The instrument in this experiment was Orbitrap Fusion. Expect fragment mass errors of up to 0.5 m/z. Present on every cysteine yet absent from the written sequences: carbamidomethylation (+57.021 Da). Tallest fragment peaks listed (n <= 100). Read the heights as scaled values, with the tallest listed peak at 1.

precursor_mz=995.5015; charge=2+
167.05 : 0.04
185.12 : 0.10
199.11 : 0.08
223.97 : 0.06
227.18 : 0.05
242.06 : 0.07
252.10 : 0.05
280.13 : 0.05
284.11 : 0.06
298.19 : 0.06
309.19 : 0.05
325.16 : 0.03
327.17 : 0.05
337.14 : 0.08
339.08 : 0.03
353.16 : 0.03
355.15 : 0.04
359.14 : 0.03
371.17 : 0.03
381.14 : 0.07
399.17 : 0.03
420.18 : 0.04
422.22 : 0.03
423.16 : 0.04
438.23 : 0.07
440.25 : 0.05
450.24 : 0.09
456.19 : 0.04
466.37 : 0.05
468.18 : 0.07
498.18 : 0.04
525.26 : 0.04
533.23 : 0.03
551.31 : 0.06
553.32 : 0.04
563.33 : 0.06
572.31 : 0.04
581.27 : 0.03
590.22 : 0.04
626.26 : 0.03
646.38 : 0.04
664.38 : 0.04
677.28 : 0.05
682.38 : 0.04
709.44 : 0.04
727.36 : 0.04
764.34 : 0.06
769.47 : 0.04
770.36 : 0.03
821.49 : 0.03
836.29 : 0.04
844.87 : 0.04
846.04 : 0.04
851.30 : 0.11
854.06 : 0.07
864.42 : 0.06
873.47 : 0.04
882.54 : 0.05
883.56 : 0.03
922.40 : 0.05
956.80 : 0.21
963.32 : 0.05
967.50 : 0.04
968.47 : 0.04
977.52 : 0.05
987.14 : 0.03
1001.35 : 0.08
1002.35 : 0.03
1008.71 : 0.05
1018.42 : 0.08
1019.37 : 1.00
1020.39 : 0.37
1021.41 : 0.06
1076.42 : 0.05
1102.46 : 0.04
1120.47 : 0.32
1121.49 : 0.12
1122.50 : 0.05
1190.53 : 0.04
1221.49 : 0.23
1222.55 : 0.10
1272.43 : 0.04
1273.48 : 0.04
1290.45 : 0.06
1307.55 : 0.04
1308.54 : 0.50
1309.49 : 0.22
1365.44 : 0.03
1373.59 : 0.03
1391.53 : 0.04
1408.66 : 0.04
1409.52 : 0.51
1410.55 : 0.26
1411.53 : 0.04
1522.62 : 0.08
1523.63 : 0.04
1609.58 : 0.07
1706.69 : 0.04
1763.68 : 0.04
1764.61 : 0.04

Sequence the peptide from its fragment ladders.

Precursor m/z = 995.5015, charge = 2+, neutral mass = 1988.988 Da.

Stepping through the y ions from the C-terminus, beginning from water plus a proton (19.018):
y? 185.12: +166.10 = an unread stretch
y? 359.14: +174.02 = tentatively S + S
y? 590.22: +231.08 = a gap that fits A + C(+57.02) (order open)
y? 677.28: +87.06 = S
y? 764.34: +87.06 = S
y? 851.30: +86.96 = S
y? 922.40: +71.10 = A
y? 1019.37: +96.97 = P
y? 1120.47: +101.10 = T
y? 1221.49: +101.02 = T
y? 1308.54: +87.05 = S
y? 1409.52: +100.98 = T
y? 1522.62: +113.10 = L/I
y? 1609.58: +86.96 = S
y? 1706.69: +97.11 = P
y? 1763.68: +56.99 = G
Last y ion to whole peptide (MH+): 226.32 = a gap that fits E + P, or L/I + L/I (order open)

Beginning at a proton (1.007), read the b ions from the N-terminus:
b2 227.18: +226.17 = a gap that fits E + P, or L/I + L/I (order open)
b3 284.11: +56.93 = G
b4 381.14: +97.03 = P
b5 468.18: +87.04 = S
b6 581.27: +113.09 = L/I
b7 682.38: +101.11 = T
b8 769.47: +87.09 = S

That gives [226.17 Da]GPSLTSTTPASSS[231.08 Da][174.02 Da][166.10 Da]; these steps do not settle the rest. Any L could be I.

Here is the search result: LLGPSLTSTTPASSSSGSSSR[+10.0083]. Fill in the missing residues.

226.17: LL, 226.168 by calculation
231.08: SGS, 231.086 by calculation
174.02: SS, 174.064 by calculation
166.10: R[+10.0083], 166.109 by calculation
Whole peptide: calculated 1988.989 Da, measured 1988.988.

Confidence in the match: secure, 99%
Labelled peaks: 185.12 y1 | 359.14 y3 | 590.22 y6 | 677.28 y7 | 764.34 y8 | 851.30 y9 | 922.40 y10 | 1019.37 y11 | 1120.47 y12 | 1221.49 y13 | 1308.54 y14 | 1409.52 y15 | 1522.62 y16 | 1609.58 y17 | 1706.69 y18 | 1763.68 y19 | 227.18 b2 | 284.11 b3 | 381.14 b4 | 468.18 b5 | 581.27 b6 | 682.38 b7 | 769.47 b8 | 167.05 y1-H2O | 1001.35 y11-H2O | 1102.46 y12-H2O | 1290.45 y14-H2O | 1391.53 y15-H2O | 450.24 b5-H2O | 563.33 b6-H2O | 664.38 b7-H2O | 199.11 a2 | 353.16 a4 | 440.25 a5 | 553.32 a6 | 1020.39 y11 isotope | 1222.55 y13 isotope | 1309.49 y14 isotope | 1410.55 y15 isotope | 1523.63 y16 isotope | 1764.61 y19 isotope